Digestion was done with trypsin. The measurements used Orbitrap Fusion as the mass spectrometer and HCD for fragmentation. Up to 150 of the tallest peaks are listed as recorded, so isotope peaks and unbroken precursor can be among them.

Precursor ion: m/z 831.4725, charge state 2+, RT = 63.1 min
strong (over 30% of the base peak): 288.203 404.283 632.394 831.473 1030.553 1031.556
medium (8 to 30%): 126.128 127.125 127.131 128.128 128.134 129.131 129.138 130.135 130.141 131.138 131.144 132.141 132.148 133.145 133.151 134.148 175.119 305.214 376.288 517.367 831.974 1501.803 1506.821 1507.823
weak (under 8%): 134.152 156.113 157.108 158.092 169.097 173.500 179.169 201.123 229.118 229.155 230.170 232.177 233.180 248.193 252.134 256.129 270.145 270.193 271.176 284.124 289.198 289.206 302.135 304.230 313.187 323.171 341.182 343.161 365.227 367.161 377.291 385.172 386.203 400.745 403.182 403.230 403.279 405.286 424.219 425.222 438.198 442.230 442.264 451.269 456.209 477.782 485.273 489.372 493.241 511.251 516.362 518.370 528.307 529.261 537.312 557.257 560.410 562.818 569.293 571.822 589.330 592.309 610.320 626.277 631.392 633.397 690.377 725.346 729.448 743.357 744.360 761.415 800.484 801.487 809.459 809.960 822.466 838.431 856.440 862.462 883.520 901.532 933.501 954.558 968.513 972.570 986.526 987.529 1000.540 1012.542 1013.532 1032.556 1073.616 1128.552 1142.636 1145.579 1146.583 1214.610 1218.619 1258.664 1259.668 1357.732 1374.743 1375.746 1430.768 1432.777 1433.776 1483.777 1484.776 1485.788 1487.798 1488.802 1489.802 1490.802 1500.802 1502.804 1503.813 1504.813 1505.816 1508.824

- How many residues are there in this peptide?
  A total of 13 residues.

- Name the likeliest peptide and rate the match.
  * (tmtpro)-VIDPATATSVDLR	99%

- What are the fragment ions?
  126.128 -> tag reporter; 127.125 -> tag reporter; 127.131 -> tag reporter; 128.128 -> tag reporter; 128.134 -> tag reporter; 129.131 -> tag reporter; 129.138 -> tag reporter; 130.135 -> tag reporter; 130.141 -> tag reporter; 131.138 -> tag reporter; 131.144 -> tag reporter; 132.141 -> tag reporter; 132.148 -> tag reporter; 133.145 -> tag reporter; 133.151 -> tag reporter; 134.148 -> tag reporter; 134.152 -> tag reporter; 157.108 -> y1-H2O; 158.092 -> y1-NH3; 169.097 -> internal PA; 175.119 -> y1; 201.123 -> internal ID-CO; 229.118 -> internal ID; 252.134 -> internal PAT-H2O; 270.145 -> internal PAT; 270.193 -> y2-H2O; 271.176 -> y2-NH3; 284.124 -> internal DPA; 288.203 -> y2; 289.206 -> y2+i; 302.135 -> internal SVD; 305.214 -> whole tag; 341.182 -> internal PATA; 376.288 -> a1; 377.291 -> a1+i; 385.172 -> internal DPAT; 386.203 -> y3-NH3; 403.182 -> internal TSVD; 403.230 -> y3; 404.283 -> b1; 405.286 -> b1+i; 442.230 -> internal PATAT; 485.273 -> y4-NH3; 489.372 -> a2; 517.367 -> b2; 518.370 -> b2+i; 529.261 -> internal PATATS; 589.330 -> y5; 632.394 -> b3; 633.397 -> b3+i; 690.377 -> y6; 729.448 -> b4; 761.415 -> y7; 800.484 -> b5; 801.487 -> b5+i; 822.466 -> precursor-H2O²⁺; 831.473 -> precursor²⁺; 831.974 -> precursor²⁺+i; 862.462 -> y8; 883.520 -> b6-H2O; 901.532 -> b6; 933.501 -> y9; 954.558 -> b7-H2O; 972.570 -> b7; 1012.542 -> y10-H2O; 1013.532 -> y10-NH3; 1030.553 -> y10; 1031.556 -> y10+i; 1032.556 -> y10+2i; 1073.616 -> b8; 1128.552 -> y11-NH3; 1142.636 -> b9-H2O; 1145.579 -> y11; 1146.583 -> y11+i; 1258.664 -> y12; 1259.668 -> y12+i; 1374.743 -> b11; 1375.746 -> b11+i

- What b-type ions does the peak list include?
  b1, b2, b3, b4, b5, b6, b7, b8 and b11.

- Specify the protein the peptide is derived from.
  T-complex protein 1 subunit delta (Cct4, Q7TPB1), residues 194 to 206.